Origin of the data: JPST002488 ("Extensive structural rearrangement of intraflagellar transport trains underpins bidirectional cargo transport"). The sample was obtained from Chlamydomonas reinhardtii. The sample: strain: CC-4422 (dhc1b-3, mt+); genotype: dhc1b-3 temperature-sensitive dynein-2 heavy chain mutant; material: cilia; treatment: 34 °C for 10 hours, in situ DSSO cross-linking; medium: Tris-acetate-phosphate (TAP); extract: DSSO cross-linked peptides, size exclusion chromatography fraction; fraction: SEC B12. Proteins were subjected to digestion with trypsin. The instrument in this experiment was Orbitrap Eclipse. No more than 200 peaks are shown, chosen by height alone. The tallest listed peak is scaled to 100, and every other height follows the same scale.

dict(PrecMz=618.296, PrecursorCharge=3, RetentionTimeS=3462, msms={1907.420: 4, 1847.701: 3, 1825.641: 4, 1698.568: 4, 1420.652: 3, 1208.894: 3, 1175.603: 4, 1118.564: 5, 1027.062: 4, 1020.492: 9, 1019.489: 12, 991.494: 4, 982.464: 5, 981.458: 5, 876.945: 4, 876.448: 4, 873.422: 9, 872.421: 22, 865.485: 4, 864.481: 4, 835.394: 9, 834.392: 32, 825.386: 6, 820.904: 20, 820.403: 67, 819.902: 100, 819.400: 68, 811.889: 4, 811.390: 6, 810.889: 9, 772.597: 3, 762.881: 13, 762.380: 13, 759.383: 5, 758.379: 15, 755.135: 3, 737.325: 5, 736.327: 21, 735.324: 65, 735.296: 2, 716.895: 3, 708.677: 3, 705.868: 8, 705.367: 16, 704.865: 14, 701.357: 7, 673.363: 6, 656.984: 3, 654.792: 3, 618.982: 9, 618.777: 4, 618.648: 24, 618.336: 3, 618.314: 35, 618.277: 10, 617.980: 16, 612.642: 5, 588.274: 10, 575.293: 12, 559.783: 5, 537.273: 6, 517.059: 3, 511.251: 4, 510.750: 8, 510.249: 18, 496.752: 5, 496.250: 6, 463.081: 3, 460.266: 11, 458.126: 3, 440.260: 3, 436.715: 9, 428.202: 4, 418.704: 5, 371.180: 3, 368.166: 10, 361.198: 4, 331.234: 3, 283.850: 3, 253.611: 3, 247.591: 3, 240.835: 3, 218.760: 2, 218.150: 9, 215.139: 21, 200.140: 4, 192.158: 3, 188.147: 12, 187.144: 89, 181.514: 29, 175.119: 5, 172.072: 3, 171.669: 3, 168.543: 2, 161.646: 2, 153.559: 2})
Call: TRESNLGNFVC[Carbamidomethyl]DVWR [very strong, 99%]
Formula: C79H121N25O25S; Backbone bonds with an ion: 10 of 14; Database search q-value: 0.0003; Neutral mass: 1851.866 Da; Residues the ladder does not order: T1-N5
Assigned peaks: [(175.119, "y1"), (361.198, "y2"), (368.166, "y5++"), (371.180, "b7-NH3++"), (428.202, "b8-NH3++"), (436.715, "b8++"), (460.266, "y3"), (510.249, "b9++"), (510.750, "b9++ 13C"), (511.251, "b9++ 13C2"), (559.783, "b10++"), (575.293, "y4"), (588.274, "b5"), (673.363, "a6"), (701.357, "b6"), (735.324, "y5"), (736.327, "y5 13C"), (737.325, "y5 13C2"), (758.379, "b7"), (759.383, "b7 13C"), (834.392, "y6"), (835.394, "y6 13C"), (872.421, "b8"), (873.422, "b8 13C"), (981.458, "y7"), (982.464, "y7 13C"), (991.494, "a9"), (1019.489, "b9"), (1020.492, "b9 13C"), (1118.564, "b10")]